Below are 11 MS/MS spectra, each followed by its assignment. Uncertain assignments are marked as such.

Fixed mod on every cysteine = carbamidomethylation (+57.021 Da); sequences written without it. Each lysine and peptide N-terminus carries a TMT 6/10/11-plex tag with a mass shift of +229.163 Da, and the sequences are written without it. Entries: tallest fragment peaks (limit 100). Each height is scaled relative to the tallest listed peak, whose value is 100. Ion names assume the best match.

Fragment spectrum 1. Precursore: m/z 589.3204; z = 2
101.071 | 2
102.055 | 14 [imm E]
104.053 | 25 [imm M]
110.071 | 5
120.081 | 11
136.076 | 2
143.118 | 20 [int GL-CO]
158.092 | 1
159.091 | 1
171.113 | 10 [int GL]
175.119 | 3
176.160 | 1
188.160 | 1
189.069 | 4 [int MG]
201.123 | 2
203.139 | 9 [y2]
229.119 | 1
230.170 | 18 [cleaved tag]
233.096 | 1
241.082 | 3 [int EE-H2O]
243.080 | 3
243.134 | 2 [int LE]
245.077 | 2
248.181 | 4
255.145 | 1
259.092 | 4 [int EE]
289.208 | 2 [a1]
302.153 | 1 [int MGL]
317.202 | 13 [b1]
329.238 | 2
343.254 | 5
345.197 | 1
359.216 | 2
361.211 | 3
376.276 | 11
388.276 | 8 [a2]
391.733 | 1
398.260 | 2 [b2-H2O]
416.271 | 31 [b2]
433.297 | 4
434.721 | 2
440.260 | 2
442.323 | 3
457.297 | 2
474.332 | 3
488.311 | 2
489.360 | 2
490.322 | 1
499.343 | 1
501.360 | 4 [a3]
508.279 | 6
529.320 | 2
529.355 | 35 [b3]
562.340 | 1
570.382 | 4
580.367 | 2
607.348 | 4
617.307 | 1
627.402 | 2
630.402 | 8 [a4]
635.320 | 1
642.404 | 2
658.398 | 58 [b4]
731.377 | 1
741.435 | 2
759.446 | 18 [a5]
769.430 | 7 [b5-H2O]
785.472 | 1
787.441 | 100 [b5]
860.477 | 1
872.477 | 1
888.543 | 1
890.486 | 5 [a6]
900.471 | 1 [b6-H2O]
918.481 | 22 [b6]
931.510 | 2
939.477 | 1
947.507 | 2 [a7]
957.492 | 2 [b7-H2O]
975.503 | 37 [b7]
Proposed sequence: SVLEEMGLA (confident, 99%)
Elemental formula: C48[13C]4H89N10[15N]O17S
Monoisotopic mass: 1176.6263 Da
Cleavages seen: 7 of 8
Observed mass: 1176.626 Da
Order not fixed by the main ion series: L8-A9

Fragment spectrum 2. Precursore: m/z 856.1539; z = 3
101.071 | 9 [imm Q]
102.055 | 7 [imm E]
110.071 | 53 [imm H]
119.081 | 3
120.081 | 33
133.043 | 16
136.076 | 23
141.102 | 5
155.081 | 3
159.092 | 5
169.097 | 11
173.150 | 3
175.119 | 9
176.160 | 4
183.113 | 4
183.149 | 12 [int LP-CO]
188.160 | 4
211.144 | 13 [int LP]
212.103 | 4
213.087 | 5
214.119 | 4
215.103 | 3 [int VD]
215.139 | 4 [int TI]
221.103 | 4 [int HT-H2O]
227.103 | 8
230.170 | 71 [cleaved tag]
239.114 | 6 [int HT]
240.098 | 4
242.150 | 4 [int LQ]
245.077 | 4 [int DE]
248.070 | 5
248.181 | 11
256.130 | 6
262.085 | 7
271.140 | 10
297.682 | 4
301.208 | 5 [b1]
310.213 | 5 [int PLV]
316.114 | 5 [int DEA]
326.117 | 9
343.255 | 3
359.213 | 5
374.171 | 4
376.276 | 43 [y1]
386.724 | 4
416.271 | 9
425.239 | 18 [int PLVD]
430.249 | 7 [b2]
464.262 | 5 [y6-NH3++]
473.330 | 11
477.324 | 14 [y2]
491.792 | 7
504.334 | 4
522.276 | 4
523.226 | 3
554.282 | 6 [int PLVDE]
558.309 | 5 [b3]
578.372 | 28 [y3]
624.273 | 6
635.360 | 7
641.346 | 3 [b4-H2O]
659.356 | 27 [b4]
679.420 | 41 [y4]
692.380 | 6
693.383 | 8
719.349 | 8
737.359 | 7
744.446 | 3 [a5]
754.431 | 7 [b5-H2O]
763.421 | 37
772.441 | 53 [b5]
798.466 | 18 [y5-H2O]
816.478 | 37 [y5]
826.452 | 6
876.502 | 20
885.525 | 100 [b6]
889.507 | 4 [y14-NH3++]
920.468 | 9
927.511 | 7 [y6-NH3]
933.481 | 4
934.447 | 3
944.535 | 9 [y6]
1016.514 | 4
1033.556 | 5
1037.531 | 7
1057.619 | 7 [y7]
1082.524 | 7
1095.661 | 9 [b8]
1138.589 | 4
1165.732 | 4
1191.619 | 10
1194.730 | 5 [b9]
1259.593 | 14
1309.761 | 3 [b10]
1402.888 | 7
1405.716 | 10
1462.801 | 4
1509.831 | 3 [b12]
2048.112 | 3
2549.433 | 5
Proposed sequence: AEQTILPLVDEALQHTTTK (confident, 99%)
Elemental formula: C108[13C]8H194N26[15N]2O36
Monoisotopic mass: 2565.4420 Da
Cleavages seen: 16 of 18
Observed mass: 2565.440 Da
Order not fixed by the main ion series: P7-L8, E11-A12

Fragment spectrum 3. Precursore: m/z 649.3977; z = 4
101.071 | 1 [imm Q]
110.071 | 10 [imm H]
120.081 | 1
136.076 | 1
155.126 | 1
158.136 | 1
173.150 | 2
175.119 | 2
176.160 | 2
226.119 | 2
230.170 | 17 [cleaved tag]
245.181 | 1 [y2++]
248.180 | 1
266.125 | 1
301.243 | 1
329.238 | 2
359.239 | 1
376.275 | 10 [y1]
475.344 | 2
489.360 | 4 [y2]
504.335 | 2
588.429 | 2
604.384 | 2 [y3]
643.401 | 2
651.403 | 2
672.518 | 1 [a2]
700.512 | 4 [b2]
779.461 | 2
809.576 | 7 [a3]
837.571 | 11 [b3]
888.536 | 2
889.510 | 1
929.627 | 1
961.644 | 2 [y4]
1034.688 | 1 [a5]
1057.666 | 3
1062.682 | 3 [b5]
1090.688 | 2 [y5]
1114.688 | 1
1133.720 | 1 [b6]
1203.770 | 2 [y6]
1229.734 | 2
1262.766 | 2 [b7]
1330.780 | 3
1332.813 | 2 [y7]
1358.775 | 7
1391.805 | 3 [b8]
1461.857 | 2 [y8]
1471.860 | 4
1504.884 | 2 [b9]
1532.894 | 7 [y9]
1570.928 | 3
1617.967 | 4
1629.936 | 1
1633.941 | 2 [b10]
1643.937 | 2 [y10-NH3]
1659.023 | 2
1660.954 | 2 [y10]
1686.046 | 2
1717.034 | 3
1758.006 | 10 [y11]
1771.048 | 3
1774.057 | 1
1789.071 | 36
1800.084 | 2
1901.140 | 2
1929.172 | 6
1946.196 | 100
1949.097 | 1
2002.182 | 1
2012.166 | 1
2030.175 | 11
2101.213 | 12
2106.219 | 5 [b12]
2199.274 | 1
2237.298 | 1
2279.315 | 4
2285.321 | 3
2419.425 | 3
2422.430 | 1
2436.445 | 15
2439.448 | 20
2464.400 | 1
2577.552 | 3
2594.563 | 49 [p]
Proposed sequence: LKHPQAEEIEKDIK (confident, 99%)
Elemental formula: C106[13C]16H204N24[15N]4O32
Monoisotopic mass: 2593.5615 Da
Cleavages seen: 12 of 13
Observed mass: 2593.562 Da
Order not fixed by the main ion series: L1-K2

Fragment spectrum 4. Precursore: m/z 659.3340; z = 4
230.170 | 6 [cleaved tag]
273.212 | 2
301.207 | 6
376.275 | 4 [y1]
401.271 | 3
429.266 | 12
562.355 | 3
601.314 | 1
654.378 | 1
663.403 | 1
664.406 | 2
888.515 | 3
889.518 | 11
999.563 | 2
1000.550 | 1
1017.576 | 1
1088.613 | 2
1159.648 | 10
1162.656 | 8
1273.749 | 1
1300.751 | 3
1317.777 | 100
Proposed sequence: GVCEETSGAYEKTDTDGK (possible, 60%)
Observed mass: 2633.307 Da

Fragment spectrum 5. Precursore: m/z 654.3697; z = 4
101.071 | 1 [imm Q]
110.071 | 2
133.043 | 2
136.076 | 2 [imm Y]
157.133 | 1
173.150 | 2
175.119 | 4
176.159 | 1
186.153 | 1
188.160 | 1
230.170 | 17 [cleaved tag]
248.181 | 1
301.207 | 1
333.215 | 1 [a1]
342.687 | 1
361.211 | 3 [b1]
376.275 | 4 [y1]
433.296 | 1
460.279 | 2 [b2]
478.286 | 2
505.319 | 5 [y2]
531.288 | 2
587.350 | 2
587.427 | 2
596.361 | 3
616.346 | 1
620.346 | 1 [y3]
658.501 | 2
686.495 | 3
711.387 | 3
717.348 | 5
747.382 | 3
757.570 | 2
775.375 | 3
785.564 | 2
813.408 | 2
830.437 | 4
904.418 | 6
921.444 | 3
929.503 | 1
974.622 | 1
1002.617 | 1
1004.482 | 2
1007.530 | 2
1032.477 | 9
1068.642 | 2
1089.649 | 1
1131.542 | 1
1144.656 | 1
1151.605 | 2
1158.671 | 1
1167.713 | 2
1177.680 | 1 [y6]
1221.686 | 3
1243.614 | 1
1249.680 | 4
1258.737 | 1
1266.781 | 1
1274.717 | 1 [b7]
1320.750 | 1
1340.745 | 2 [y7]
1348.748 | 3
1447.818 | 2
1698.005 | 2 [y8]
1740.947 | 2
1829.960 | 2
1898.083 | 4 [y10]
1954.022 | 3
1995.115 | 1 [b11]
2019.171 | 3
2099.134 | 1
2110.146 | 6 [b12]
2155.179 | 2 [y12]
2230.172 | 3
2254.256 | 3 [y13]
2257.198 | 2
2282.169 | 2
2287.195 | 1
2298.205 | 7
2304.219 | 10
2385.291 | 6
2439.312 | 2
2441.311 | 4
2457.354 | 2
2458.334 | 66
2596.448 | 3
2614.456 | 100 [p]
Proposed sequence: MVQEAEKYKAEDEK (probable, 90%)
Elemental formula: C104[13C]16H196N22[15N]4O35S
Monoisotopic mass: 2613.4495 Da
Cleavages seen: 9 of 13
Observed mass: 2613.450 Da
Order not fixed by the main ion series: Q3-E4, A5-E6, K9-E11

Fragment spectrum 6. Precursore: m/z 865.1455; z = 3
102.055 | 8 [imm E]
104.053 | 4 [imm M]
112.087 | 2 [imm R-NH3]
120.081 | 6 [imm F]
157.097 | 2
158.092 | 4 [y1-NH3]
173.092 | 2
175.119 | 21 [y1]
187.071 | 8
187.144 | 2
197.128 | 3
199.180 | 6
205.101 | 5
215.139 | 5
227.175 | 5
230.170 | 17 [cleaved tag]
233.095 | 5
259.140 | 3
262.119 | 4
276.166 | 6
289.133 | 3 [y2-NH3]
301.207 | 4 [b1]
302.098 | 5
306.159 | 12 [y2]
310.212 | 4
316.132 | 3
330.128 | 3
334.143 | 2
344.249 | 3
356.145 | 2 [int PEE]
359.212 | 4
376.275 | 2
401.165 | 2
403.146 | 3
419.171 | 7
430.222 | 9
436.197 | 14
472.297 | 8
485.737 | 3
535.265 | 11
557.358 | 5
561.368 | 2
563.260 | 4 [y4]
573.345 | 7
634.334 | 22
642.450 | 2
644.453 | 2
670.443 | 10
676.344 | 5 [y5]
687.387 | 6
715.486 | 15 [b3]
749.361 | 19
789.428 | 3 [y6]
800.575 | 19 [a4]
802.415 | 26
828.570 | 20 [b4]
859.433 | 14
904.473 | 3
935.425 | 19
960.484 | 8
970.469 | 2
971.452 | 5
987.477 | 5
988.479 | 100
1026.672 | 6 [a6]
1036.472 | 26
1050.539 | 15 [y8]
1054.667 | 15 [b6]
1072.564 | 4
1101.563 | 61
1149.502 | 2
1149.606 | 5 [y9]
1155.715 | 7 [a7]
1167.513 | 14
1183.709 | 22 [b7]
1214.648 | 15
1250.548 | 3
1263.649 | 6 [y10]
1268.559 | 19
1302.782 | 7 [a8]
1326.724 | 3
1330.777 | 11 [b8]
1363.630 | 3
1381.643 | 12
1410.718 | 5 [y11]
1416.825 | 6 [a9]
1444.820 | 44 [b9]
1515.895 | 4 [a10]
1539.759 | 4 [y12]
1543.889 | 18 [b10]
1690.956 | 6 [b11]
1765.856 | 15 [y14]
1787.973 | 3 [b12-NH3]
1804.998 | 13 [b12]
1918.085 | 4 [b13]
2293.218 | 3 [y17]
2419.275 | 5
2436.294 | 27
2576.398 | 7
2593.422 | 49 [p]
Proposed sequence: AGKIPEEFNVFNLIQEMR (confident, 99%)
Elemental formula: C112[13C]8H191N27[15N]2O32S
Monoisotopic mass: 2592.4140 Da
Cleavages seen: 14 of 17
Observed mass: 2592.415 Da
Order not fixed by the main ion series: G2-K3, P5-E6, Q15-E16

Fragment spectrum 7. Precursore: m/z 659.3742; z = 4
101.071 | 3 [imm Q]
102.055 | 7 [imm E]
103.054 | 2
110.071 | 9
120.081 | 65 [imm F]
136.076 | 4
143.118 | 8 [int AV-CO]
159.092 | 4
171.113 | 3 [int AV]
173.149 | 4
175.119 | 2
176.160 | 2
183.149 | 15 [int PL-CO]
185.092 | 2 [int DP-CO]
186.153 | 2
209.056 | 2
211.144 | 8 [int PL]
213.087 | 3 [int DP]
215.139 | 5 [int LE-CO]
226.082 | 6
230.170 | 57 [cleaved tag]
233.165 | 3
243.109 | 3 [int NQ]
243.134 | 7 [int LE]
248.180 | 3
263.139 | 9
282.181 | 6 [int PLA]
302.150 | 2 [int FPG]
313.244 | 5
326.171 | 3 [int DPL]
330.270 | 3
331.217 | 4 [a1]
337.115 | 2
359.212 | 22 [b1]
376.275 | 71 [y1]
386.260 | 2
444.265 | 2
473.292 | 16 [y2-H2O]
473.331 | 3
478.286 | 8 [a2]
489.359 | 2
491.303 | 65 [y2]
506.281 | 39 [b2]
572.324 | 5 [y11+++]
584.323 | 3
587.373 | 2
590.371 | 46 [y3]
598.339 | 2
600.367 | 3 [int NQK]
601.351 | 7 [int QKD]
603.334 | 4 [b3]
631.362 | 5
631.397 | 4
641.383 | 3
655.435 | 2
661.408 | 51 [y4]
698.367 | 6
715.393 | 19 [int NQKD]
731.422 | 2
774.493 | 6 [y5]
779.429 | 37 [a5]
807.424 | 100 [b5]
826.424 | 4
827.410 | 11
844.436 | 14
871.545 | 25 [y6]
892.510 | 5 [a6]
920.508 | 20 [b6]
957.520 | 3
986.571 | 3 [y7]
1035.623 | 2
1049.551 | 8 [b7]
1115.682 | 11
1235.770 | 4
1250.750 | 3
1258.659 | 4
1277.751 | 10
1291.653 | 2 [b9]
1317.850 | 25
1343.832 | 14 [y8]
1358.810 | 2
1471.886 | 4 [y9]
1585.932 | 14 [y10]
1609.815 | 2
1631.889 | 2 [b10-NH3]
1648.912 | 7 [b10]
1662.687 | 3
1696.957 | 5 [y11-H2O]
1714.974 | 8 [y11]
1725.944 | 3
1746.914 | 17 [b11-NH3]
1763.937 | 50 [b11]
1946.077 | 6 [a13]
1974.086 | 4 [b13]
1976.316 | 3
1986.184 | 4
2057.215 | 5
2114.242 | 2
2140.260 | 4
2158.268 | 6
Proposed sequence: EFPGFLENQKDPLAVDK (confident, 99%)
Elemental formula: C113[13C]12H195N24[15N]3O34
Monoisotopic mass: 2633.4673 Da
Cleavages seen: 15 of 16
Observed mass: 2633.468 Da
Order not fixed by the main ion series: G4-F5

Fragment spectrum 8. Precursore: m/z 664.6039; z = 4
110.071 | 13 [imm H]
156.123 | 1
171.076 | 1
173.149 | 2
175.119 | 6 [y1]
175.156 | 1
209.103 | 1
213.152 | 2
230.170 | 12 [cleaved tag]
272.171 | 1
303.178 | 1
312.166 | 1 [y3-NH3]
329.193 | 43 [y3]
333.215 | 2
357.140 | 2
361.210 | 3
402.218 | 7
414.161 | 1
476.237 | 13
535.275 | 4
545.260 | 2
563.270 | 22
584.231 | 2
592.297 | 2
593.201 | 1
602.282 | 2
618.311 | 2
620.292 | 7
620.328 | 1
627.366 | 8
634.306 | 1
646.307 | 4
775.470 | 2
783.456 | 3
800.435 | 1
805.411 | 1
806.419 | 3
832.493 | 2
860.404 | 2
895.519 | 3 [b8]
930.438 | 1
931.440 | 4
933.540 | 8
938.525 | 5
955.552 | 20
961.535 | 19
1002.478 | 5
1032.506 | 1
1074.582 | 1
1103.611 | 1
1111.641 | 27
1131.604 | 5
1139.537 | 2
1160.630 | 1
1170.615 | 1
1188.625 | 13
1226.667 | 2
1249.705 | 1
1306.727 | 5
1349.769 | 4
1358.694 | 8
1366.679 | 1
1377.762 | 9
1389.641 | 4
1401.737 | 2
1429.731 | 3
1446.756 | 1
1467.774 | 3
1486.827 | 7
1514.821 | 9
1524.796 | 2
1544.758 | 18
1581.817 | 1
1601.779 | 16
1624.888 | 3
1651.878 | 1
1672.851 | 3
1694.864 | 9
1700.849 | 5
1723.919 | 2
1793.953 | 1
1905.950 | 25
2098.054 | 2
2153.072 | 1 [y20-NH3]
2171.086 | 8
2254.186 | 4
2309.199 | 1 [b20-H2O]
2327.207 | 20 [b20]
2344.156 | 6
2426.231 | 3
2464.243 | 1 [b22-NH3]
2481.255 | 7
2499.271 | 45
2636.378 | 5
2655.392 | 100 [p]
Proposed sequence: AQGVVGPGPHEEQRPYPQGLPGR (possible, 60%)
Observed mass: 2654.386 Da

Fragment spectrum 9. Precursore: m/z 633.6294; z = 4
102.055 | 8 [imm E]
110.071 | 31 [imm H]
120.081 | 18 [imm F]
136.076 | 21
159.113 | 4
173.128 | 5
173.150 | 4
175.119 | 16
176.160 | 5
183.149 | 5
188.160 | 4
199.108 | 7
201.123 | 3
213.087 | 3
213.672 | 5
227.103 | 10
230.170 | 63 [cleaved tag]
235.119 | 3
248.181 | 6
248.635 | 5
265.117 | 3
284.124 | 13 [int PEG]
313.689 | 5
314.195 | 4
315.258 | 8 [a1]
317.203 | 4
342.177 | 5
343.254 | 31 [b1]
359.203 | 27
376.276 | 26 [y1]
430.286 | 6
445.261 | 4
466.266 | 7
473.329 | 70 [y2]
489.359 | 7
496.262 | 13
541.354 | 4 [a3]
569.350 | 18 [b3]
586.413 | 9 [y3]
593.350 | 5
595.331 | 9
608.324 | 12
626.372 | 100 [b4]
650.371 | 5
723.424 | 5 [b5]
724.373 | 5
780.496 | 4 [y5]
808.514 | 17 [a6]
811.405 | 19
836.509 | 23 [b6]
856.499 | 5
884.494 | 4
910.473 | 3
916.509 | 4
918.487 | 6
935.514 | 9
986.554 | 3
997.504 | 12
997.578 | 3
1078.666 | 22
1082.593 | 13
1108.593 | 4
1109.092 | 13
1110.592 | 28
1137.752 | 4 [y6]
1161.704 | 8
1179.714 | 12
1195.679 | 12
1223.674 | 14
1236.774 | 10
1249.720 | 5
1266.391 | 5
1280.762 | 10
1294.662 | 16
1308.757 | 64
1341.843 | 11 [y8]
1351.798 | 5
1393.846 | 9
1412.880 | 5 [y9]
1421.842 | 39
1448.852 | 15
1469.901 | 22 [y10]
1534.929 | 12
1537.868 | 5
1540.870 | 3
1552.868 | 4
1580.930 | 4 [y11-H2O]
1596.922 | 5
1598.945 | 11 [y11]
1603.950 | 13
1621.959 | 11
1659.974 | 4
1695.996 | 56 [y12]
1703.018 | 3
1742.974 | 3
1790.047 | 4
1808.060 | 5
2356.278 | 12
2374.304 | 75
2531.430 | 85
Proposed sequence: LPEGPLPEGAGFKGHLPK (confident, 99%)
Elemental formula: C110[13C]12H194N25[15N]3O29
Monoisotopic mass: 2530.4880 Da
Cleavages seen: 14 of 17
Observed mass: 2530.488 Da
Order not fixed by the main ion series: P2-E3, G11-F12, G14-H15

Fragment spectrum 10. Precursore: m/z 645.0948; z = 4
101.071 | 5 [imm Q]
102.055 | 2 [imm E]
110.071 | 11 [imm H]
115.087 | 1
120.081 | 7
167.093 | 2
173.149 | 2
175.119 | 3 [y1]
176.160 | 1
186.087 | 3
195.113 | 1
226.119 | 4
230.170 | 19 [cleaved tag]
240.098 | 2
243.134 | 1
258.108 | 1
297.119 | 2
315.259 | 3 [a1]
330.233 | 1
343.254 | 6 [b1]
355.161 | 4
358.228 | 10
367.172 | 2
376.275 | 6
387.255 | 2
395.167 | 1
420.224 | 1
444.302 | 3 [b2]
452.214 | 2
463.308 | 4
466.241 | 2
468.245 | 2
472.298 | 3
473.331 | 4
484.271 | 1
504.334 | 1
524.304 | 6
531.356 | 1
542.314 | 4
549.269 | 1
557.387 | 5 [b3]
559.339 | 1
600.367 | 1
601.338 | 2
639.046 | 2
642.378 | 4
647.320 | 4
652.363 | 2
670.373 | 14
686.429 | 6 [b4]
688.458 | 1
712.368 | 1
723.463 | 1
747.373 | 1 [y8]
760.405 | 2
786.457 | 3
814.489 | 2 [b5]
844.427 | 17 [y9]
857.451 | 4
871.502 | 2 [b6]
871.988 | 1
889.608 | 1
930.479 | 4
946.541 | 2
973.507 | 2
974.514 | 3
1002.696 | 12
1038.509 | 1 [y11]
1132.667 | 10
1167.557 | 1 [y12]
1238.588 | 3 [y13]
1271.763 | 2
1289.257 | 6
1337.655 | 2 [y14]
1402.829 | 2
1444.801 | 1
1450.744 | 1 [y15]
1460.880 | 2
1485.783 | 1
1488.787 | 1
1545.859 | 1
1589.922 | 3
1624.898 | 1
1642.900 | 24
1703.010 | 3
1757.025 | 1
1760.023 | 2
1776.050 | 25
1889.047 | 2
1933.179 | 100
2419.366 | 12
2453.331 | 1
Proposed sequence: LTLEQGQQLVAEGHPGASQASAR (confident, 99%)
Elemental formula: C106[13C]4H182N33[15N]O37
Monoisotopic mass: 2576.3510 Da
Cleavages seen: 14 of 22
Observed mass: 2576.350 Da
Order not fixed by the main ion series: G13-H14, G16-A22

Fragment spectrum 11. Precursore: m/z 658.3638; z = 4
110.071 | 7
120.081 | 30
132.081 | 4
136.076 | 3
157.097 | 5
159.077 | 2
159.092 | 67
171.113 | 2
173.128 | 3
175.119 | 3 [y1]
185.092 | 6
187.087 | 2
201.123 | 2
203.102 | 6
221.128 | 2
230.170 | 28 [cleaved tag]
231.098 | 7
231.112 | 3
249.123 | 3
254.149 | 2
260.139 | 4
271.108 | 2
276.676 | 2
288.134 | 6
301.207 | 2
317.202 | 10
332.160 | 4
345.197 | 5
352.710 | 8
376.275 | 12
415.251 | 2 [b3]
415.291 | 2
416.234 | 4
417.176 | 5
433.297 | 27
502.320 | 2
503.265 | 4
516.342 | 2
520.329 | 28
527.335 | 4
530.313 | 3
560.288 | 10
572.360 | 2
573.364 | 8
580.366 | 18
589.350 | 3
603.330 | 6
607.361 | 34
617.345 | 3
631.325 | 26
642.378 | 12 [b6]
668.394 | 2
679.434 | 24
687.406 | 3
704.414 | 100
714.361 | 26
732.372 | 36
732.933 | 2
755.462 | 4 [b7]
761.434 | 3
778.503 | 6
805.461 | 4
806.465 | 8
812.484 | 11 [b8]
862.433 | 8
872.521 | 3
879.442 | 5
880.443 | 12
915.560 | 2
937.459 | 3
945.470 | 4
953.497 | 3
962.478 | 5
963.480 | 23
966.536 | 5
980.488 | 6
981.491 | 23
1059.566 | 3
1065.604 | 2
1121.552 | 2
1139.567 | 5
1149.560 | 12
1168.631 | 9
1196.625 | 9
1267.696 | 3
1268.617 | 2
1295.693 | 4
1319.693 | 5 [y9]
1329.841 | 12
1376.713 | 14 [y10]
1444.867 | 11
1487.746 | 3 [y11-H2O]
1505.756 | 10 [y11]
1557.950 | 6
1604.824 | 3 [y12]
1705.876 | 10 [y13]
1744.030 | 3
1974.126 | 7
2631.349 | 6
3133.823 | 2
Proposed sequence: GAGIGGLGITVEGPSESKINCR (probable, 90%)
Elemental formula: C106[13C]8H194N30[15N]2O36S
Monoisotopic mass: 2629.4263 Da
Cleavages seen: 10 of 21
Observed mass: 2629.426 Da
Order not fixed by the main ion series: G1-G3, I4-G6, P14-C21

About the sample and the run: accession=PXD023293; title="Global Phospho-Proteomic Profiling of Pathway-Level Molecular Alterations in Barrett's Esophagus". The sample comes from Homo sapiens. Digestion: trypsin. Spectra were acquired on Q Exactive HF-X. Processing: isotope clusters collapsed and converted to charge 1; other peaks left as measured.